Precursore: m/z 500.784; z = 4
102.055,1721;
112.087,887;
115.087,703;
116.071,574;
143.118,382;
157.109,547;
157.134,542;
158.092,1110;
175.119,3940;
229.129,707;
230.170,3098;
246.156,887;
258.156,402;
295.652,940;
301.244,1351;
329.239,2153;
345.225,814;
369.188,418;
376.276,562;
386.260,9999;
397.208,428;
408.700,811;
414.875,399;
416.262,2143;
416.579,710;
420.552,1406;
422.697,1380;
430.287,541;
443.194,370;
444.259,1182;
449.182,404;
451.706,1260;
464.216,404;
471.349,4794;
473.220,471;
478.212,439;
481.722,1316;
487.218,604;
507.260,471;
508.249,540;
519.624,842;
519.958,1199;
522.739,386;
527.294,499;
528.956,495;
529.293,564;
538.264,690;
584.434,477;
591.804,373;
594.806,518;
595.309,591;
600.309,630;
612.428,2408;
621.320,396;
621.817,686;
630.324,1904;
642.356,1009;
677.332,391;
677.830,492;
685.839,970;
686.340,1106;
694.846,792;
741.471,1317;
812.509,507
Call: (tmt)-VGLLEALLPGQPEAVAR with a potassium ion in place of a proton (+37.956 Da); the site is not settled
Match probability: 90%
Next best: nothing close
Precursor neutral mass: 1999.107 Da
Ion assignments: 175.119 y1 | 246.156 y2 | 345.225 y3 | 416.262 y4 | 481.722 y9^2 | 538.264 y10^2 | 594.806 y11^2 | 630.324 y12^2 | 694.846 y13^2 | 329.239 b1 | 386.260 b2 | 612.428 b4 | 741.471 b5 | 812.509 b6 | 157.109 y1-H2O | 158.092 y1-NH3 | 229.129 y2-NH3 | 621.320 y12-H2O^2 | 621.817 y12-NH3^2 | 685.839 y13-H2O^2 | 686.340 y13-NH3^2 | 301.244 a1 | 471.349 a3 | 584.434 a4 | 102.055 imm E | 112.087 imm R-NH3 | 230.170 intact tag | 595.309 y11^2 13C

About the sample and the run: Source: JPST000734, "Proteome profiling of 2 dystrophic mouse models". The sample was prepared from Mus musculus. Sample conditions: strain: C57BL/6 background; material: tibialis anterior muscle; health: mixed: healthy and Duchenne muscular dystrophy models; time: 80 weeks of age; multiplexed genotypes: wild type, mdx, mdx52 (3 mice each); fraction: IEF fraction 49. Cleaved with trypsin. How were the spectra acquired? On Q Exactive, using HCD.